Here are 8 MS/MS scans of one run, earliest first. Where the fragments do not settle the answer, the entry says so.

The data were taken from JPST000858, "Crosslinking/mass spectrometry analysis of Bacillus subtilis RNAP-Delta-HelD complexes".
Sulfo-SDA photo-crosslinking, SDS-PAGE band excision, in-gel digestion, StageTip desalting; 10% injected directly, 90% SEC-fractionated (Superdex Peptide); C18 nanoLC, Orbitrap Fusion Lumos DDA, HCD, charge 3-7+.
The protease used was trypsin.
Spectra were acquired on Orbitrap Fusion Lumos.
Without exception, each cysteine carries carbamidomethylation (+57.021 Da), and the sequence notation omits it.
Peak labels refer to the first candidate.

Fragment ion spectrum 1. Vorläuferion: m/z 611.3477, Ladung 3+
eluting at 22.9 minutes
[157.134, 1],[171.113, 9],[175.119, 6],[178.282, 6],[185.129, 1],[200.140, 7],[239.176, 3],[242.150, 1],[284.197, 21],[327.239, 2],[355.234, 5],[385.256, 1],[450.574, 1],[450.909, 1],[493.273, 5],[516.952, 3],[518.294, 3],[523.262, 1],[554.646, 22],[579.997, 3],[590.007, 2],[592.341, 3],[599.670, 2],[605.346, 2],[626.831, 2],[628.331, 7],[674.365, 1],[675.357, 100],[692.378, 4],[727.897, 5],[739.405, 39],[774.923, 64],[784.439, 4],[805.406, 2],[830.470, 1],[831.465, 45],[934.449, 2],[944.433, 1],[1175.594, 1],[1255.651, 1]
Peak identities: -
Best match: unassigned
Measured neutral mass: 1831.021 Da

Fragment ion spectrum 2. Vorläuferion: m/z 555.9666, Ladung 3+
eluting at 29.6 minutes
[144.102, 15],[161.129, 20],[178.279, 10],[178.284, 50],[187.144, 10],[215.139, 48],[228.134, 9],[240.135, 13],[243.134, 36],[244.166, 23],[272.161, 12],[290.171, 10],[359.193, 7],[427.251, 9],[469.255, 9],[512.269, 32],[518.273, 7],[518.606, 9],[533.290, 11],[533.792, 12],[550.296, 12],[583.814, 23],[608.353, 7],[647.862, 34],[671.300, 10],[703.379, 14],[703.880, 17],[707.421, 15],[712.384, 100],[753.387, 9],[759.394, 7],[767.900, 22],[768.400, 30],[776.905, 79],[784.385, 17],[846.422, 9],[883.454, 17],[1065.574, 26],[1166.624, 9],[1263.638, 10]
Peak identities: -
Best match: unidentified
Measured neutral mass: 1664.878 Da

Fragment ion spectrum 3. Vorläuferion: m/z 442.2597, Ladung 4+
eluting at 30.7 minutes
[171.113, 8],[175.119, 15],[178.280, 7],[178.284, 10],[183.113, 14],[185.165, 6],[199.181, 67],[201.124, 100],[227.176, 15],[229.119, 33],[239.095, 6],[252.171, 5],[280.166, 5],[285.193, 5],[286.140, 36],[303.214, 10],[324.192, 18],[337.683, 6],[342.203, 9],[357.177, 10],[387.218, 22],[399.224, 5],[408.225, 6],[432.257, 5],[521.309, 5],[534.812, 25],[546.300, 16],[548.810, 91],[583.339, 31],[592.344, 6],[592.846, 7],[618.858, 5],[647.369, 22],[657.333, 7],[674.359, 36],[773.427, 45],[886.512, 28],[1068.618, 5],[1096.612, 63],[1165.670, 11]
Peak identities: 175.119 -> y1 | 303.214 -> y2 | 432.257 -> y3 | 546.300 -> y4 | 674.359 -> y5 | 337.683 -> y5^2 | 773.427 -> y6 | 387.218 -> y6^2 | 886.512 -> y7 | 592.344 -> y10^2 | 227.176 -> b2 | 342.203 -> b3 | 657.333 -> y5-NH3 | 1068.618 -> y9-H2O | 534.812 -> y9-H2O^2 | 1165.670 -> y10-H2O | 618.858 -> y11-H2O^2 | 647.369 -> y12-H2O^2 | 324.192 -> b3-H2O | 199.181 -> a2 | 171.113 -> internal LG | 183.113 -> internal SI-H2O | 201.124 -> internal SI | 229.119 -> internal LD | 286.140 -> internal DLG | 357.177 -> internal DLGA | 399.224 -> internal LDLG | 592.846 -> y10^2 isotope
Best match: LLDLGAPSIIVQNEKR
Estimated confidence: 99%
PTMs: none
Molecular formula: C78H136N22O24
Theoretical neutral mass: 1765.0098 Da
Measured neutral mass: 1765.010 Da

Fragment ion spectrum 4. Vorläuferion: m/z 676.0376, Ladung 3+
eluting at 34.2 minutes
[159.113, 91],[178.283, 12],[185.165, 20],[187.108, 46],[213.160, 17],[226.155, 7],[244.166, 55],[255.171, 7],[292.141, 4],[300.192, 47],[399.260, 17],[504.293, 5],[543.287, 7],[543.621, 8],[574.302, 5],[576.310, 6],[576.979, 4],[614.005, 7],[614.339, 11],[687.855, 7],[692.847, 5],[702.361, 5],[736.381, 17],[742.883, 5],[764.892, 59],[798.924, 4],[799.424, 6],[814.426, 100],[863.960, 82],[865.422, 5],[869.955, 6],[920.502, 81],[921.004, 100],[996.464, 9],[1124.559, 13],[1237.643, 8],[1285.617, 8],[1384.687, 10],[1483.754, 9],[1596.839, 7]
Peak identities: 244.166 -> y2 | 574.302 -> y5 | 702.361 -> y6 | 865.422 -> y7 | 996.464 -> y8 | 1124.559 -> y9 | 1237.643 -> y10 | 687.855 -> y11^2 | 736.381 -> y12^2 | 764.892 -> y13^2 | 814.426 -> y14^2 | 863.960 -> y15^2 | 576.310 -> y15^3 | 920.502 -> y16^2 | 614.005 -> y16^3 | 187.108 -> b2 | 300.192 -> b3 | 399.260 -> b4 | 226.155 -> y2-H2O | 159.113 -> a2 | 185.165 -> internal VI-CO | 213.160 -> internal VI | 292.141 -> internal GPH | 614.339 -> y16^3 isotope | 921.004 -> y16^2 isotope
Best match: SVIVVGPHLKMYQCGLPK
Estimated confidence: 99%
PTMs: only the fixed ones
Molecular formula: C92H152N24O23S2
Theoretical neutral mass: 2025.0904 Da
Measured neutral mass: 2025.091 Da

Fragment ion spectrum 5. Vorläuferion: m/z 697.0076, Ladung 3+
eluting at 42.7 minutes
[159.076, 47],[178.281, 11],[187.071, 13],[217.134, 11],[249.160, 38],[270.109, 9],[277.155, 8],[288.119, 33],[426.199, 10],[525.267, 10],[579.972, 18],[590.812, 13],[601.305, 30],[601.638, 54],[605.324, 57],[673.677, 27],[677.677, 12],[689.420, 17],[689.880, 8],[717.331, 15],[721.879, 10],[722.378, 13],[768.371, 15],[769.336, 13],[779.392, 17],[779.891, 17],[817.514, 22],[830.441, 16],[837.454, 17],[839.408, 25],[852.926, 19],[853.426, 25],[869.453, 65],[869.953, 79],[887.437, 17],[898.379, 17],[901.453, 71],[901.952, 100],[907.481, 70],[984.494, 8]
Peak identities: 717.331 -> y5 | 887.437 -> y7 | 721.879 -> y12^2 | 779.392 -> y13^2 | 852.926 -> y14^2 | 901.453 -> y15^2 | 601.305 -> y15^3 | 159.076 -> b2 | 288.119 -> b3 | 689.880 -> y12-CH4SO^2 | 869.453 -> y15-CH4SO^2 | 270.109 -> b3-H2O | 601.638 -> y15^3 isotope | 722.378 -> y12^2 isotope | 779.891 -> y13^2 isotope | 853.426 -> y14^2 isotope | 869.953 -> y15-CH4SO^2 isotope | 901.952 -> y15^2 isotope
Best match: TGEPFDNRVSVGIM[+15.9949]YM[+15.9949]IK
Estimated confidence: 90%
PTMs: oxidation on M14 and oxidation on M16
Molecular formula: C91H145N23O29S2
Theoretical neutral mass: 2088.0020 Da
Measured neutral mass: 2088.001 Da

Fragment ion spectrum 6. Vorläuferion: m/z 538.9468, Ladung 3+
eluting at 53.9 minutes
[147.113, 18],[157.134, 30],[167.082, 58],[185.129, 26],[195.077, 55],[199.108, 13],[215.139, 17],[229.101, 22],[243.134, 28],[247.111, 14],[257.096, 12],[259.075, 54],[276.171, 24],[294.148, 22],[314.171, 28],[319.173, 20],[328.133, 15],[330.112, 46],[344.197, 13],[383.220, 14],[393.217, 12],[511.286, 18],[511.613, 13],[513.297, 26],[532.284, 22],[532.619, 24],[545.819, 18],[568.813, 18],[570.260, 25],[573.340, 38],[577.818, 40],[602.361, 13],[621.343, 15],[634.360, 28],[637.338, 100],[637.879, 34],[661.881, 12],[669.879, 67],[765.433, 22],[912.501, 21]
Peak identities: 147.113 -> y1 | 294.148 -> y2 | 393.217 -> y3 | 637.338 -> y5 | 319.173 -> y5^2 | 765.433 -> y6 | 383.220 -> y6^2 | 912.501 -> y7 | 513.297 -> y8^2 | 577.818 -> y9^2 | 634.360 -> y10^2 | 669.879 -> y11^2 | 573.340 -> y5-CH4SO | 545.819 -> y9-CH4SO^2 | 568.813 -> y9-H2O^2 | 602.361 -> y10-CH4SO^2 | 637.879 -> y11-CH4SO^2 | 259.075 -> b2-H2O | 330.112 -> b3-H2O | 157.134 -> internal AL-CO | 185.129 -> internal AL | 215.139 -> internal LE-CO | 243.134 -> internal LE | 247.111 -> internal VM[+15.9949] | 276.171 -> internal FK | 314.171 -> internal ALE | 344.197 -> internal PFV
Best match: EM[+15.9949]ALELFKPFVM[+15.9949]K
Estimated confidence: 99%
PTMs: oxidation on M2 and oxidation on M12
Molecular formula: C75H119N15O20S2
Theoretical neutral mass: 1613.8197 Da
Measured neutral mass: 1613.819 Da

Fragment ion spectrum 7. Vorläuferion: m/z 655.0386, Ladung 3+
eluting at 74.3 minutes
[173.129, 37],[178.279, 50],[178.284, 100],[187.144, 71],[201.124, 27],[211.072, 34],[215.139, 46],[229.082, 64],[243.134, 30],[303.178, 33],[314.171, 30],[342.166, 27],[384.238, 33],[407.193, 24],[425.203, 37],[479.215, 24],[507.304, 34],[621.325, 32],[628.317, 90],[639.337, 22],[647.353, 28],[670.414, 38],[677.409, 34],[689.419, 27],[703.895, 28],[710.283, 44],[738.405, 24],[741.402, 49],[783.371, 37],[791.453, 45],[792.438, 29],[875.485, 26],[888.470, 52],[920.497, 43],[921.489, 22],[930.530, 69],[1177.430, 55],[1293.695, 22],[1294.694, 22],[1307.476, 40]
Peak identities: 507.304 -> y4 | 677.409 -> y6 | 791.453 -> y7 | 920.497 -> y8 | 1293.695 -> y11 | 647.353 -> y11^2 | 703.895 -> y12^2 | 215.139 -> b2 | 670.414 -> b6 | 384.238 -> b7^2 | 930.530 -> b8 | 187.144 -> a2 | 1294.694 -> y11 isotope
Best match: TLDKVLPYLENGIGFRK
Estimated confidence: 99%
PTMs: none
Molecular formula: C91H147N23O25
Theoretical neutral mass: 1962.0938 Da
Measured neutral mass: 1962.094 Da

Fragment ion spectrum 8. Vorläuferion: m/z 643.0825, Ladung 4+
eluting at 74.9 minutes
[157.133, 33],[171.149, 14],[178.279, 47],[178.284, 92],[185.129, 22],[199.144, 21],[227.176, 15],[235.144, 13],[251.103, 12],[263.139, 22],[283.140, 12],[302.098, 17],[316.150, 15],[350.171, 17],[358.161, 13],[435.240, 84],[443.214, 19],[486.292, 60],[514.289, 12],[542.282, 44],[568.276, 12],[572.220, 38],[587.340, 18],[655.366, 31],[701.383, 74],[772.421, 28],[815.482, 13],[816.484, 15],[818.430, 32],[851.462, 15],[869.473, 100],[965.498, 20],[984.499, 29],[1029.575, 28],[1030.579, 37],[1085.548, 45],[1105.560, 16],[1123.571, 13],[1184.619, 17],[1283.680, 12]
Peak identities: 486.292 -> y4 | 587.340 -> y5 | 701.383 -> y6 | 772.421 -> y7 | 869.473 -> y8 | 435.240 -> y8^2 | 984.499 -> y9 | 1085.548 -> y10 | 1184.619 -> y11 | 1283.680 -> y12 | 185.129 -> b2 | 443.214 -> b4 | 542.282 -> b5 | 655.366 -> b6 | 818.430 -> b7 | 965.498 -> b8 | 1123.571 -> b10 | 851.462 -> y8-H2O | 1105.560 -> b10-H2O | 157.133 -> a2 | 514.289 -> a5 | 171.149 -> internal VV-CO | 199.144 -> internal VV | 235.144 -> internal YV-CO | 251.103 -> internal SY | 263.139 -> internal YV | 283.140 -> internal PAN | 316.150 -> internal VTD | 350.171 -> internal SYV | 358.161 -> internal EEV
Best match: ALEEVIYFASYVVTDPANTPLEK
Estimated confidence: 99%
PTMs: none
Molecular formula: C119H181N25O38
Theoretical neutral mass: 2568.2999 Da
Measured neutral mass: 2568.301 Da